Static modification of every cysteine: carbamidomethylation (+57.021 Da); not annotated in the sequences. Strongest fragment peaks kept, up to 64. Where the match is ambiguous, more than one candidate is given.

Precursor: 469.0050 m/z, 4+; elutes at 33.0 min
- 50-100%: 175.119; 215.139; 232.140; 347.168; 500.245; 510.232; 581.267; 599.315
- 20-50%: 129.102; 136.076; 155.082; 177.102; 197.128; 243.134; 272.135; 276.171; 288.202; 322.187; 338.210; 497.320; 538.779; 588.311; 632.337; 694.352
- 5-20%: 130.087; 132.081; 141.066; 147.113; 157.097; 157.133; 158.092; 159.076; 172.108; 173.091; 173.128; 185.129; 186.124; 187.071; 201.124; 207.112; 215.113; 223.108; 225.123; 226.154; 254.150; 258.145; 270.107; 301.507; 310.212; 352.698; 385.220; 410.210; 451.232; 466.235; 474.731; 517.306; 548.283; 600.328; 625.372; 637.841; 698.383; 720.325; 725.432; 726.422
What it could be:
#1 RLN(deam)DVVVKEDRPEFR, 0.95
Modified residues: deamidation on N3
Chemical formula: C81H133N25O26
Error: +2.9 ppm
Bonds covered: 12 of 14
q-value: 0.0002
Source protein: Large ribosomal subunit protein uL30 (rpmD, A0ABY6IDS8)
Protein positions: 30-44
Observed mass: 1871.991 Da
Ions assigned: 158.092 -> y(1)-NH3, 175.119 -> y(1), 322.187 -> y(2), 352.698 -> y(5) 2+, 385.220 -> b(3), 410.210 -> y(6) 2+, 451.232 -> y(3), 474.731 -> y(7) 2+, 500.245 -> b(4), 538.779 -> y(8) 2+, 548.283 -> y(4), 588.311 -> y(9) 2+, 599.315 -> b(5), 637.841 -> y(10) 2+, 698.383 -> b(6)

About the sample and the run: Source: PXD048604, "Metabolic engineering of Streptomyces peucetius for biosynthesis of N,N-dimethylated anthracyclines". Biological source: Streptomyces peucetius subsp. caesius. The digestion used trypsin. Fragmentation by HCD; spectra measured on Q Exactive HF.